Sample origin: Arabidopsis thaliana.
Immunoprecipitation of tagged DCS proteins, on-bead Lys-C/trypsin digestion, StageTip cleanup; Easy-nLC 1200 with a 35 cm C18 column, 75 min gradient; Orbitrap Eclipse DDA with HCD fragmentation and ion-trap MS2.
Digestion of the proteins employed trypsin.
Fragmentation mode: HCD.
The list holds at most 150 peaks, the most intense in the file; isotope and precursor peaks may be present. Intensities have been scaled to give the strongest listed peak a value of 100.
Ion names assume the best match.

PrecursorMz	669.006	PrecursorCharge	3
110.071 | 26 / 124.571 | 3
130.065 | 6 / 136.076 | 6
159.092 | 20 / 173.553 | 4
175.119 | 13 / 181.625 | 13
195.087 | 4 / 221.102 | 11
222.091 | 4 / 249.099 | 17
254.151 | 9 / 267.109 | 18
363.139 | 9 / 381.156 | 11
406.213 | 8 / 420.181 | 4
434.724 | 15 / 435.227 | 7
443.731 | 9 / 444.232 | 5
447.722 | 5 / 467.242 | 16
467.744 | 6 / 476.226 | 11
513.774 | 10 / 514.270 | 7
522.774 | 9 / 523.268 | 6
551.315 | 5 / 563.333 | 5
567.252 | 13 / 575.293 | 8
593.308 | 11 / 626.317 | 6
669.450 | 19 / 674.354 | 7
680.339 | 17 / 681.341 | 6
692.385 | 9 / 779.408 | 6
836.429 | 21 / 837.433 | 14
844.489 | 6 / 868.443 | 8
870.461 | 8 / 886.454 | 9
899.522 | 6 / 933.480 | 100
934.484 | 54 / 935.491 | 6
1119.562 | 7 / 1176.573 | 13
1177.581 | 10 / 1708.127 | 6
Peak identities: 175.119 (y1); 567.252 (y4); 680.339 (y5); 779.408 (y6); 836.429 (y7); 933.480 (y8); 467.242 (y8^2); 1119.562 (y9); 1176.573 (y10); 267.109 (b2); 381.156 (b3); 593.308 (b5); 886.454 (b8); 443.731 (b8^2); 249.099 (b2-H2O); 363.139 (b3-H2O); 476.226 (b4-H2O); 575.293 (b5-H2O); 406.213 (b7-H2O^2); 868.443 (b8-H2O); 434.724 (b8-H2O^2); 195.087 (internal HG); 254.151 (internal PGV); 110.071 (immonium H); 136.076 (immonium Y); 159.092 (immonium W); 435.227 (b8-H2O^2 13C); 444.232 (b8^2 13C); 467.744 (y8^2 13C); 681.341 (y5 13C); 837.433 (y7 13C); 934.484 (y8 13C); 935.491 (y8 13C2); 1177.581 (y10 13C)
Rank 1: EHNLVVHGWPGVIYNDR - almost certain, 99%
Mods: none; Theoretical neutral mass: 2003.9966 Da; Matched intensity: 76%; Residues whose order the peaks leave open: E1-H2, L4-V5, V6-H7, Y14-D16